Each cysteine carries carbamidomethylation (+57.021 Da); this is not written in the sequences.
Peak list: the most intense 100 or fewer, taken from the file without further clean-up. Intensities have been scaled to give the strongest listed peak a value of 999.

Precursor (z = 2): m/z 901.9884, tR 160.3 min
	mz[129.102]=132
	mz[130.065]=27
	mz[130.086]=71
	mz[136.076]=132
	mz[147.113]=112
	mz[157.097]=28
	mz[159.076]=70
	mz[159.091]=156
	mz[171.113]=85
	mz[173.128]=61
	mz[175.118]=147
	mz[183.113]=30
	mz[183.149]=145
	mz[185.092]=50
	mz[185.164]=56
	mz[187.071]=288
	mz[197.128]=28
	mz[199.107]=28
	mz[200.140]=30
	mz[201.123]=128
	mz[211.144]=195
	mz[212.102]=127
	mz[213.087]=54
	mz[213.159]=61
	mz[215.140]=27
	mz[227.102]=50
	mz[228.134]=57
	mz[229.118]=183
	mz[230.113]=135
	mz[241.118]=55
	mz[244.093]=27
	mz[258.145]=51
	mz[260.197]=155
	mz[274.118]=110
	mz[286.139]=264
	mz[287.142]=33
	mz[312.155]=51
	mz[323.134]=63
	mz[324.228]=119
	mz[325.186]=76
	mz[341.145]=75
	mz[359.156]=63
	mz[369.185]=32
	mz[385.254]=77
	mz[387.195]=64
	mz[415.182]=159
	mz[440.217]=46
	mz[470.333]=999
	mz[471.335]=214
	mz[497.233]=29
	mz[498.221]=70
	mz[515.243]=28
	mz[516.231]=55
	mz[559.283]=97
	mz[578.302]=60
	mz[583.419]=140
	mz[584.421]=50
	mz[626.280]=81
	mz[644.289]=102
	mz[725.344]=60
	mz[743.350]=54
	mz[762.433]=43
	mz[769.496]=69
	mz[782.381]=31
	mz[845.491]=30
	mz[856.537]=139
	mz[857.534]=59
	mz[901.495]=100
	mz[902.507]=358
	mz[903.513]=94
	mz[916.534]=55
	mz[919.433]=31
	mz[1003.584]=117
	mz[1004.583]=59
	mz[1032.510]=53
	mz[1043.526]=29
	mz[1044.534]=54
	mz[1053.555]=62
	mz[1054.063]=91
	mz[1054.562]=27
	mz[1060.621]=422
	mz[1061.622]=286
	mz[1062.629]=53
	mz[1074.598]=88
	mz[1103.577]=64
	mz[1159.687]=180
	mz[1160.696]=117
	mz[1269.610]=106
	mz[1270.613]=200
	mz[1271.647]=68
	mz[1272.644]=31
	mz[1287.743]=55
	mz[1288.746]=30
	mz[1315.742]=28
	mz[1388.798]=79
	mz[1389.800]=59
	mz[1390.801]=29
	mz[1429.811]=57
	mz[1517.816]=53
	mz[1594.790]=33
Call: DAVETQVGFSWLPLLK
ID confidence: very high, 99%
Modifications: none
Elemental formula: C85H131N19O24
Calculated mass: 1801.9614 Da
Error: +0.4 ppm
Matched intensity: 65%
Cleavages seen: 12 of 15
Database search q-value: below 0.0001
Organism: Mus musculus
Observed mass: 1801.962 Da
Matched peaks:
129.102,y1-H2O
130.086,y1-NH3
147.113,y1
157.097,int VG
159.076,a2
159.091,immonium W
171.113,int AV
183.149,int LP-CO
187.071,b2
200.140,int QV-CO
201.123,int VE-CO
211.144,int LP
212.102,int TQ-H2O
228.134,int QV
229.118,int VE
230.113,int TQ
258.145,a3
260.197,y2
274.118,int SW
286.139,b3
287.142,b3 isotope
324.228,int LPL
341.145,int ETQ-H2O
359.156,int ETQ
415.182,b4
470.333,y4
471.335,y4 isotope
498.221,b5-H2O
516.231,b5
583.419,y5
584.421,y5 isotope
626.280,b6-H2O
644.289,b6
725.344,b7-H2O
743.350,b7
769.496,y6
856.537,y7
857.534,y7 isotope
1060.621,y9
1061.622,y9 isotope
1062.629,y9 2nd isotope
1159.687,y10
1160.696,y10 isotope
1287.743,y11
1288.746,y11 isotope
1388.798,y12
1389.800,y12 isotope
1390.801,y12 2nd isotope

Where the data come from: The sample comes from Mus musculus. The digesting enzyme was trypsin. Run on Q Exactive Plus, fragmented with HCD.